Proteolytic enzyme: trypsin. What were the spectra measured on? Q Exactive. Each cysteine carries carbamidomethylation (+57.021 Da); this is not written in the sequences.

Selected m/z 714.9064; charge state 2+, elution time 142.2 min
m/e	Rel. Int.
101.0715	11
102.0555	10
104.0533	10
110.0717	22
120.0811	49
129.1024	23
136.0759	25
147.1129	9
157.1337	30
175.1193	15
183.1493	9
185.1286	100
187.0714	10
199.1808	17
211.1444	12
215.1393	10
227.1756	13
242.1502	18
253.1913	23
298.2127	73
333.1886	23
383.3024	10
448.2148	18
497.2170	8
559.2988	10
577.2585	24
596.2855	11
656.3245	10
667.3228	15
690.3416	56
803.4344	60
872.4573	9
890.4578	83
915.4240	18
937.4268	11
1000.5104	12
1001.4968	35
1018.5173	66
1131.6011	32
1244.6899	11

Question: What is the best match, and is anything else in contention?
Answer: IALLQSLLEDASR
Assignment confidence: firm

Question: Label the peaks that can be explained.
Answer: b2 at 185.1286; y8 at 890.4578; b3 at 298.2127; y9 at 1018.5173; y7 at 803.4344; y6 at 690.3416; y9-NH3 at 1001.4968; y10 at 1131.6011; a2 at 157.1337; y5 at 577.2585; y3 at 333.1886; LQ internal at 242.1502; y4 at 448.2148; LL-CO internal at 199.1808; y1 at 175.1193; LL internal at 227.1756; y9-H2O at 1000.5104; immonium Q at 101.0715; y11 at 1244.6899; immonium E at 102.0555; DA internal at 187.0714

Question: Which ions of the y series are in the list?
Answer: y1, y3, y4, y5, y6, y7, y8, y9, y10 and y11.

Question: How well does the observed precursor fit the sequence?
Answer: m/z (calc) = 714.9065; error = -0.1 ppm.

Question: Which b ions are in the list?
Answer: b2 and b3.

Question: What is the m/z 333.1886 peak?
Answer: That peak, m/z 333.1886, is y3: the last 3 residues (ASR), charge 1+.